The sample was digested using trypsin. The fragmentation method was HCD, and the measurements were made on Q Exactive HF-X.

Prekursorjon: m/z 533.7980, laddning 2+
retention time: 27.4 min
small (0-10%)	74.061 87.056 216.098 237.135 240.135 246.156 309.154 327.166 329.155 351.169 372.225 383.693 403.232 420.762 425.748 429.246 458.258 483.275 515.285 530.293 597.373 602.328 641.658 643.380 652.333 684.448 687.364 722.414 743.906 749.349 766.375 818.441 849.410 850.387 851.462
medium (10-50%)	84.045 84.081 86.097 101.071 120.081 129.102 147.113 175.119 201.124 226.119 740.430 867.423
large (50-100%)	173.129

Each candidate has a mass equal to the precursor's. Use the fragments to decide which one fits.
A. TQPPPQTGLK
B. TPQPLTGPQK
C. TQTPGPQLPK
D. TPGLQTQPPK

B fits best. b and y ions matched to peaks: 5 for A, 8 for B, 2 for C and 2 for D.

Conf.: 99%
Labelled peaks: 74.061 is a1, 84.045 is imm Q-NH3, 84.081 is imm K-NH3, 86.097 is imm L/I, 101.071 is imm Q, 129.102 is y1-H2O, 147.113 is y1, 309.154 is b3-H2O, 327.166 is b3, 372.225 is y3, 429.246 is y4, 483.275 is y9++, 530.293 is y5, 643.380 is y6, 722.414 is y7-H2O, 740.430 is y7, 851.462 is y8-NH3